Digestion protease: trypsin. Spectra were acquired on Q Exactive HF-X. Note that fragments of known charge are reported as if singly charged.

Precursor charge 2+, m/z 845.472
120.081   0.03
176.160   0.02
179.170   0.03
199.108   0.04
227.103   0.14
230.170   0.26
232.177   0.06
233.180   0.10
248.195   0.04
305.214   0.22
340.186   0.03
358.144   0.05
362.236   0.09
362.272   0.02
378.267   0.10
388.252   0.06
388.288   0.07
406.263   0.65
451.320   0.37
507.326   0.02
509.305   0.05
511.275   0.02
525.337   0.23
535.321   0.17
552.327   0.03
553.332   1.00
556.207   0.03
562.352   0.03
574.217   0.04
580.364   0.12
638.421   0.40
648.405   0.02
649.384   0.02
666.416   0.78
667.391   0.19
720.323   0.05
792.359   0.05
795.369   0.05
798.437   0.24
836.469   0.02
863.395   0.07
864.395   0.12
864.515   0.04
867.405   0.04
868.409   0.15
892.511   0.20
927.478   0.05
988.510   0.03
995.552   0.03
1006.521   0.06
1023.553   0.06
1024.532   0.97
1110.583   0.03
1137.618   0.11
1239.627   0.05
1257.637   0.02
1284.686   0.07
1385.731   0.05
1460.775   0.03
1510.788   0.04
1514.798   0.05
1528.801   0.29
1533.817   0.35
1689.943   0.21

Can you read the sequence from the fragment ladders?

Precursor record: m/z 845.472 | charge 2+ | neutral mass 1688.929 Da.

Starting from water plus a proton (19.018), the y series reads from the C-terminus:
y1 451.320: +432.302 = K(+304.21)
y2 580.364: +129.044 = E
y3 667.391: +87.027 = S
y4 798.437: +131.046 = M
y5 927.478: +129.041 = E
y6 1024.532: +97.054 = P
y7 1137.618: +113.086 = L/I
y8 1284.686: +147.068 = F
Delta mass, final y ion to intact peptide (MH+): 405.25 = T with the terminal +304.21

b-ion series, N-terminus onward, starting at 1.007 (a proton):
b1 406.263: +405.256 = T with the terminal +304.21
b2 553.332: +147.069 = F
b3 666.416: +113.084 = L/I
b5 892.511: +226.095 = perhaps E + P (order unknown)
b6 1023.553: +131.042 = M
b7 1110.583: +87.030 = S
b8 1239.627: +129.044 = E
Taking water and the last b ion from MH+ leaves 432.30 = K(+304.21)

Peptide: [+304.2071]-TFLPEMSEK[+304.2071] | calculated mass: 1688.930 Da. The ladders do not distinguish L from I.

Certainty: 99%
Peak annotations:
y1	451.320
y2	580.364
y3	667.391
y4	798.437
y5	927.478
y6	1024.532
y7	1137.618
y8	1284.686
b1	406.263
b2	553.332
b3	666.416
b5	892.511
b6	1023.553
b7	1110.583
b8	1239.627
y2-H2O	562.352
y3-H2O	649.384
y6-H2O	1006.521
b2-H2O	535.321
b3-H2O	648.405
a1	378.267
a2	525.337
a3	638.421
a5	864.515
a6	995.552
precursor-H2O^2	836.469
precursor	1689.943
internal PE-CO	199.108
internal PE	227.103
internal LPE	340.186
internal PEM	358.144
internal PEMSE	574.217
F immonium	120.081
intact tag	305.214